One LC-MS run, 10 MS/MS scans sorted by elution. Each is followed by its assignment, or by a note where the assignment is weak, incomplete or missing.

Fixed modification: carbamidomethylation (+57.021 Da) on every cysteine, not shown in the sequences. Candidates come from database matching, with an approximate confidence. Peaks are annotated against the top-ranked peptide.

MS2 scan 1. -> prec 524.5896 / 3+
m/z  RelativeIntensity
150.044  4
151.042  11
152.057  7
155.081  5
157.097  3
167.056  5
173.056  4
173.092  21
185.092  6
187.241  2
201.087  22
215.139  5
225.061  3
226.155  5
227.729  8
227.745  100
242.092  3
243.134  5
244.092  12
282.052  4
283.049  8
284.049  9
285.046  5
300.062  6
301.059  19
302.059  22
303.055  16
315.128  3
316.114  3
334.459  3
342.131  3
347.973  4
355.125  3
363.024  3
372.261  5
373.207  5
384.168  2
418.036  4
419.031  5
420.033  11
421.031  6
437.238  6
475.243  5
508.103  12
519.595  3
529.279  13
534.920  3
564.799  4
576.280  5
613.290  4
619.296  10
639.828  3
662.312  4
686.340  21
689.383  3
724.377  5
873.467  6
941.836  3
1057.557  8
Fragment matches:
173.092  a2
201.087  b2
244.092  internal DGA
315.128  internal DGAA
316.114  b3
355.125  b4-H2O
372.261  y3
437.238  y8++
529.279  y10++
564.799  y11++
686.340  y14++
689.383  y6
873.467  y8
1057.557  y10
Putative peptide: AEDGAAPSPSSETPKK
Estimated probability: 90%
Next best: n/a

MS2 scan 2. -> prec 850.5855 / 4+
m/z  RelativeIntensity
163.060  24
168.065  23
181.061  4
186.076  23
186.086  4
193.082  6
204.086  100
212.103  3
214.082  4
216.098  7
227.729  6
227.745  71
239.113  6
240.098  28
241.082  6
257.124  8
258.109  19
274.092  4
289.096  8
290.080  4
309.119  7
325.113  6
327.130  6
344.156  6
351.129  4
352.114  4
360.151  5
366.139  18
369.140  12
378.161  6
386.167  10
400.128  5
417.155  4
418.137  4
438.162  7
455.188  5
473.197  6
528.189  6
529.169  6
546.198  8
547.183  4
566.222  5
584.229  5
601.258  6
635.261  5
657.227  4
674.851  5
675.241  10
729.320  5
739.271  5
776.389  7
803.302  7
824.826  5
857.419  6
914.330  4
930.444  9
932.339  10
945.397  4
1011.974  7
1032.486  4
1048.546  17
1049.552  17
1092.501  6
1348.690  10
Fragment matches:
193.082  y2
240.098  b2-H2O
241.082  b2-NH3
258.109  b2
360.151  y4-H2O
369.140  b3-H2O
378.161  y4
529.169  b4-H2O
547.183  b4
635.261  y6
657.227  b5-H2O
675.241  b5
803.302  b6
914.330  b7-H2O
932.339  b7
Putative peptide: EQECQQECQQESQQESQQESQQEQQGSS
Estimated probability: 90%
Next best: n/a

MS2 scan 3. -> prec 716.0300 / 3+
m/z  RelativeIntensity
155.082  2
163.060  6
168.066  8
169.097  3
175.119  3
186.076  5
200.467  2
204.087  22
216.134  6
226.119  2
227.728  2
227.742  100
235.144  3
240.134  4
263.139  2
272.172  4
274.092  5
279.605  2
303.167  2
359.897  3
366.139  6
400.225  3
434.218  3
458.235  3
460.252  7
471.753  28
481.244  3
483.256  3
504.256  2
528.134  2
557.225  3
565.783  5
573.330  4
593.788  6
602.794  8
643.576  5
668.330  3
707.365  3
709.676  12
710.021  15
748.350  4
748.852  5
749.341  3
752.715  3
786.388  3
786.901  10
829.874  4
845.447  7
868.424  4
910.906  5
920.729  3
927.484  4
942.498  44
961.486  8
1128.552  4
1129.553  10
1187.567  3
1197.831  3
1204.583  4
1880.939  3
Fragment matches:
175.119  y1
216.134  b2
272.172  y2
303.167  b3
460.252  y4
471.753  y9++
483.256  internal PGSQL
573.330  y5
593.788  b13-H2O++
602.794  b13++
710.021  p-H2O+++
786.388  y16-NH3++
845.447  y8
942.498  y9
1204.583  b13
Putative peptide: SKSPASTSSVNGTPGSQLSTPR
Estimated probability: 90%
Next best: n/a

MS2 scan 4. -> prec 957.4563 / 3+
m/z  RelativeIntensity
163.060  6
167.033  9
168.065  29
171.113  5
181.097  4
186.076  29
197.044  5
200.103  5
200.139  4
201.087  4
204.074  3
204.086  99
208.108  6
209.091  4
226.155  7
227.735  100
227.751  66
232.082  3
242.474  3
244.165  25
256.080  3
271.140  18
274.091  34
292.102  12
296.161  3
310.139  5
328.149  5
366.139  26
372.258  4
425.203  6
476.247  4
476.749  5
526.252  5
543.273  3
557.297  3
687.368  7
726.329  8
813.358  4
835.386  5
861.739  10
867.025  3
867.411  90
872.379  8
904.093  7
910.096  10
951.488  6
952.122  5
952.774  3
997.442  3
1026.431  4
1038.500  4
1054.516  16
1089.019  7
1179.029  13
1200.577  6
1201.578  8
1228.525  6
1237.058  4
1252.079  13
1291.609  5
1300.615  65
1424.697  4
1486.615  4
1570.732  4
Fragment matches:
226.155  y2-H2O
244.165  y2
271.140  b3
296.161  internal PPT
310.139  internal PTE-H2O
328.149  internal PTE
372.258  y3
425.203  internal PPTE
526.252  internal PPTET
687.368  y6
867.411  b9
910.096  y25+++
1252.079  y23++
1291.609  y24-H2O++
1300.615  y24++
Putative peptide: AAQPPTETAESSQAEEEKEAVDEAKPK
Estimated probability: 60%
Next best: n/a

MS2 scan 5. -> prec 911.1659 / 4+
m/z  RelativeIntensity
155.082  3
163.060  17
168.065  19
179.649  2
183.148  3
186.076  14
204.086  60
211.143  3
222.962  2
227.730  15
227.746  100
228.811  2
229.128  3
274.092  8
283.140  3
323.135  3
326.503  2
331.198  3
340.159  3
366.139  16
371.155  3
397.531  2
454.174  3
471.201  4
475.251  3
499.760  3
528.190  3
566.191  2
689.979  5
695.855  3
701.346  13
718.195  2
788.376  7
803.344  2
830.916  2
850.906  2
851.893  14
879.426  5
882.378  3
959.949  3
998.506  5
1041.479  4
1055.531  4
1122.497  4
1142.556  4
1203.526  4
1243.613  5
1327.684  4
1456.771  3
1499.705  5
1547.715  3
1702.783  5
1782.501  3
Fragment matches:
155.082  b2
229.128  y5-H2O++
323.135  b4-NH3
331.198  y3
340.159  b4
454.174  b5-NH3
471.201  b5
475.251  y5
499.760  y10++
701.346  y7
788.376  y8
998.506  y10
1055.531  y11
1142.556  y12
1243.613  y13
Putative peptide: GPGQMTTNADTDGDSYKDKTESVTSGPLSPEGSPSK
Estimated probability: 90%
Next best: n/a

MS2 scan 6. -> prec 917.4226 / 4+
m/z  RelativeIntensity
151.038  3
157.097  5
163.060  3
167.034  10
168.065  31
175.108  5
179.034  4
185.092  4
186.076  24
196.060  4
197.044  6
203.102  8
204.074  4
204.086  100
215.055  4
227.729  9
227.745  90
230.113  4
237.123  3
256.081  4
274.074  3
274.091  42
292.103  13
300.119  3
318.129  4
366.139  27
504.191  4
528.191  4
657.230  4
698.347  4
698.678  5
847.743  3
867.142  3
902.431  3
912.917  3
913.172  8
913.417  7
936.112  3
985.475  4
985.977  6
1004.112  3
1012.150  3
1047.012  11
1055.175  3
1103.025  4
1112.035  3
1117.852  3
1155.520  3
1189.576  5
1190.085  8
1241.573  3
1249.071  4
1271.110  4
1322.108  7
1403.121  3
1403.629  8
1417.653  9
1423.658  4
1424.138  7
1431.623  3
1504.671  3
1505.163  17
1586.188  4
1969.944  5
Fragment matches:
175.108  a2
185.092  b2-H2O
203.102  b2
300.119  b3-H2O
318.129  b3
504.191  b5
698.347  y19+++
698.678  y19+++ isotope
847.743  y23+++
912.917  p-H2O++++
913.172  p-NH3++++
913.417  p-NH3++++ isotope
1012.150  y27+++
1047.012  y19++
1103.025  y20-NH3++
1155.520  y31+++
1189.576  y22++
1190.085  y22++ isotope
1271.110  y23++
1417.653  y13
Putative peptide: TTDADETQTYYGVEPSLQHLPAKENQEESGNSK
Estimated probability: 90%
Next best: n/a

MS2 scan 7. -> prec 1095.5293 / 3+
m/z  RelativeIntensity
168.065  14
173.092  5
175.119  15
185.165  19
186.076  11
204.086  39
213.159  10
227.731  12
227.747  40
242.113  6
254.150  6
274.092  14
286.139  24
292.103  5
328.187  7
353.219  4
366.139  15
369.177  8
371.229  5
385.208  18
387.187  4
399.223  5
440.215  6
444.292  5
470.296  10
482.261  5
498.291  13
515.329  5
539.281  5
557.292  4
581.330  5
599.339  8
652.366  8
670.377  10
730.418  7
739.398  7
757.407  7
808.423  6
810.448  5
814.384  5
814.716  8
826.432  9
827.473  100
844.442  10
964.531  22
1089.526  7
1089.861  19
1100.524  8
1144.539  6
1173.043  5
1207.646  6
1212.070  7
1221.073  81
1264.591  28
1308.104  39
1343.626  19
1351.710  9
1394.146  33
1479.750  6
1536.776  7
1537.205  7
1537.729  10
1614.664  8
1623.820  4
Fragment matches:
173.092  internal TA
175.119  y1
185.165  a2
213.159  b2
242.113  internal SPG
286.139  internal LDG
328.187  b3
385.208  b4
387.187  internal DGLT
399.223  internal LDGL
444.292  y4
470.296  a5
498.291  b5
515.329  y5
581.330  b6-H2O
599.339  b6
652.366  b7-H2O
670.377  b7
730.418  y8
739.398  b8-H2O
757.407  b8
810.448  y9-NH3
826.432  b9-H2O
827.473  y9
844.442  b9
964.531  y10
1089.526  p-H2O+++
1089.861  p-NH3+++
1100.524  y26++
1207.646  y13
1212.070  y29-H2O++
1221.073  y29++
1264.591  y30++
1308.104  y31++
1343.626  y32++
1351.710  y15
1394.146  y33++
1479.750  y17
1536.776  y18
1623.820  y19
Putative peptide: VLDGLTASSPGSGSSSGSNSGGAGSGSVHPGGTAGVLR
Estimated probability: 99%
Next best: n/a

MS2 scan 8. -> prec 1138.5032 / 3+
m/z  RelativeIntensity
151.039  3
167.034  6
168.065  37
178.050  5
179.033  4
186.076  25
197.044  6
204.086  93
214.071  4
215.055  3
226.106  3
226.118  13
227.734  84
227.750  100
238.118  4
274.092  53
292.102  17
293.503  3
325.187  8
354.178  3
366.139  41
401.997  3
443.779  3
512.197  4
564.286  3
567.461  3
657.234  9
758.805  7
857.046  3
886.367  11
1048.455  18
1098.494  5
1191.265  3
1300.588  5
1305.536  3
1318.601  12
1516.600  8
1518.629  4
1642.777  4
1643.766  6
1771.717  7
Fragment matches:
758.805  y14++
886.367  y17++
1048.455  y20++
1300.588  b14-H2O
1318.601  b14
1516.600  y14
1642.777  b17
1771.717  y17
Putative peptide: CSETGGGVAESAIVPQVPSAPGTSETDCMYGNGK
Estimated probability: 60%
Next best: n/a

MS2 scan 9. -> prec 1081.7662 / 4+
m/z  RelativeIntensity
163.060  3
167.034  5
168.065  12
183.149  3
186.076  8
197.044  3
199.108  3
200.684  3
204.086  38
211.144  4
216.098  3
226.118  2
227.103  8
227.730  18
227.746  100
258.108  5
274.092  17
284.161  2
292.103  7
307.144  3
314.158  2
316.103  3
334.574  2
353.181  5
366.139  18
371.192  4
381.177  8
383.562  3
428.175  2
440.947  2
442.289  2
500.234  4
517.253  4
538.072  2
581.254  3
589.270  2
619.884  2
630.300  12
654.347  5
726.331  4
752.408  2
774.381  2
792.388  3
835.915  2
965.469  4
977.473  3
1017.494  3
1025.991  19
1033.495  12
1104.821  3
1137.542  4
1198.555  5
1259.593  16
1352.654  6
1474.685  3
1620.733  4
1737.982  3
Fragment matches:
284.161  internal PVS
307.144  y2
353.181  b3-H2O
371.192  b3
381.177  y6-NH3++
428.175  internal PDSQ
500.234  b4
517.253  y9++
581.254  internal PEPQE
630.300  y11++
654.347  internal PLVSQE
726.331  b6
835.915  y15++
977.473  y18++
1025.991  y19++
1033.495  y9
1259.593  y11
1352.654  y25++
1474.685  y13
1620.733  b14
Putative peptide: EIQEPEPQEPDSQLPLVSQEPGPEPVSQPEPGTQETLCK
Estimated probability: 90%
Next best: n/a

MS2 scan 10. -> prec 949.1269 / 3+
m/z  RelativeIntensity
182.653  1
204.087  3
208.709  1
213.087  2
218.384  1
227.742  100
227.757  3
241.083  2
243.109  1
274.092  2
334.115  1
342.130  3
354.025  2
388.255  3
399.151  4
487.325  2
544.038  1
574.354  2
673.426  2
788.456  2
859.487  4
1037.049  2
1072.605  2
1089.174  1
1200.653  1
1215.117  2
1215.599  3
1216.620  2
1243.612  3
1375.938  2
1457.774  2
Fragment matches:
241.083  b2-H2O
342.130  b3-H2O
388.255  y3
399.151  b4-H2O
487.325  y4
574.354  y5
673.426  y6
788.456  y7
859.487  y8
1072.605  y10
1200.653  y11
1215.117  y25++
1243.612  y26++
1457.774  y14
Putative peptide: [Acetyl]-SETGGGEDGSAGLEVSAVQNVADVSVLQK
Estimated probability: 90%
Next best: n/a

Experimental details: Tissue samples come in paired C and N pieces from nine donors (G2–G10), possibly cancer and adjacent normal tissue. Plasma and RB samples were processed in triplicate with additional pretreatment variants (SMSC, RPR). Cleavage enzyme: trypsin. Fragmented by HCD.